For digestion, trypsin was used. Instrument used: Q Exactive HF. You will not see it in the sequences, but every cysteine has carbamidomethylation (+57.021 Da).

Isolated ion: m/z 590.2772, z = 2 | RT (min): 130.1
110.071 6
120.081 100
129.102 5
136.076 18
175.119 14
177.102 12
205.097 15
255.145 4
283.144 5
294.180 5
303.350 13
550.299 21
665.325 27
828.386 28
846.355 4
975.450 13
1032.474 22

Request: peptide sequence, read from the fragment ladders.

Converting the precursor at m/z 590.2772 (2+) to neutral mass gives 1178.540 Da.

y-ion ladder, read starting at the C-terminus, from H2O plus a proton (19.018):
y1 175.119: +156.101 = R
y(n) 550.299: +375.180 = a gap (residues unknown)
y(n) 665.325: +115.026 = D
y(n) 828.386: +163.061 = Y
y(n) 975.450: +147.064 = F
y(n) 1032.474: +57.024 = G
Remainder from the last y ion to MH+: 147.07 = F

Sequence with mass gaps: FGFYD[gap 375.180]R.

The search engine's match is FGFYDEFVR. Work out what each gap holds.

375.180: EFV, 375.179 by calculation
Whole peptide: calculated 1178.540 Da, measured 1178.540.

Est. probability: 0.99
What each peak is: y1 175.119 | y4 550.299 | y5 665.325 | y6 828.386 | y7 975.450 | y8 1032.474 | b2 205.097 | a2 177.102 | imm(F) 120.081 | imm(Y) 136.076